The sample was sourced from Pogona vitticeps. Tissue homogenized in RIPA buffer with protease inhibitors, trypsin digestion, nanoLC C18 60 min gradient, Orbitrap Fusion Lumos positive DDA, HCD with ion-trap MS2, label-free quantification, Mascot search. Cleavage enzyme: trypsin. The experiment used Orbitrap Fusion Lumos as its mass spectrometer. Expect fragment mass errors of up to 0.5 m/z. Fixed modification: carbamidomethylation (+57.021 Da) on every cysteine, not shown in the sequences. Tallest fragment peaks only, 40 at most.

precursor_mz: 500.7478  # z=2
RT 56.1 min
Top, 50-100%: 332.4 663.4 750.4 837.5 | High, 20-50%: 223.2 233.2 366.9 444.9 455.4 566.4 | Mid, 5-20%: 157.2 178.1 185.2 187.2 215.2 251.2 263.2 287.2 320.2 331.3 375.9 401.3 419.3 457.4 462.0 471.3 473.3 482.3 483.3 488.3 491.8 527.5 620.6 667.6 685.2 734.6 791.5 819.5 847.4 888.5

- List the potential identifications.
  YSSPFRPF, 0.99

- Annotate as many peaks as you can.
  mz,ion
223.2,a2
233.2,b2-H2O
251.2,b2
263.2,y2
320.2,b3-H2O
332.4,y5^2+
366.9,y6-H2O^2+
375.9,y6^2+
401.3,y3-H2O
419.3,y3
491.8,precursor-H2O^2+
566.4,y4
663.4,y5
750.4,y6
819.5,y7-H2O
837.5,y7